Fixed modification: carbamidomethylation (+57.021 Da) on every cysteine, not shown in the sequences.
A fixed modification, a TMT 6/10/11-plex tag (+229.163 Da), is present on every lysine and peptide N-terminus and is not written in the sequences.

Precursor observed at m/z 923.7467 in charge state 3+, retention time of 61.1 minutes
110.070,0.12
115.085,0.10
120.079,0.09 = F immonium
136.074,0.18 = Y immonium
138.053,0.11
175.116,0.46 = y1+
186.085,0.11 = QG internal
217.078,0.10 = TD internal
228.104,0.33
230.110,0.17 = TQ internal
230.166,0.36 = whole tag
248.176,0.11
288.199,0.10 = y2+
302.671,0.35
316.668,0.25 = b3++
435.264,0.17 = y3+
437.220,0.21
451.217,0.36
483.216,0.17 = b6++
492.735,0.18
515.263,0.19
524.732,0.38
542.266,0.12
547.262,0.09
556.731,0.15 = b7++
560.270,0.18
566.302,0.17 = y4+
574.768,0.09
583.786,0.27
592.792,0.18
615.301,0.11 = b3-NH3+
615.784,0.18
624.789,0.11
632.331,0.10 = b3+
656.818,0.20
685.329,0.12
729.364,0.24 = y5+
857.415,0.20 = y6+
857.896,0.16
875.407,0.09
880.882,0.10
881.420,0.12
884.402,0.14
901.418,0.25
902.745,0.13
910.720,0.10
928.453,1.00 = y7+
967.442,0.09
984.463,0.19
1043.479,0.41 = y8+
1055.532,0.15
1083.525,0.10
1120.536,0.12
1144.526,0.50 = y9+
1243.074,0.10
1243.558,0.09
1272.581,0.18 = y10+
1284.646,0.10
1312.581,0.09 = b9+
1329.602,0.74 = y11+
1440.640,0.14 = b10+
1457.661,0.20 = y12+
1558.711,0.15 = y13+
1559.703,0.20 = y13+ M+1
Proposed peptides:
1. MRDM[Oxidation]GEM[Oxidation]VTQGQTDAQYMFLR, probability 0.99
Modifications: oxidation on M4 and oxidation on M7
Elemental formula: C112[13C]4H186N31[15N]O38S4
Monoisotopic mass: 2768.2593 Da
Precursor error: -14.8 ppm
Explained intensity: 53%
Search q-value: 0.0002
Protein: Spectrin beta chain, non-erythrocytic 1 (Sptbn1, Q62261)
Residues: 1121-1141
Species: Mus musculus
Neutral mass: 2768.218 Da
Order not fixed by the main ion series: M1-D3, M4-E6

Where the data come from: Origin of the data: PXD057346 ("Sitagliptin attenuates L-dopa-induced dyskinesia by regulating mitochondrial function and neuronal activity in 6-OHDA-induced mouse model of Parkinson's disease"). The specimen is from Mus musculus. The sample: run type: fraction series; material: striatum; mixed conditions: vehicle + L-dopa and sitagliptin + L-dopa; fraction: fraction 05. Enzymatic digestion was performed using trypsin. Instrument = Orbitrap Exploris 240; fragmentation = HCD.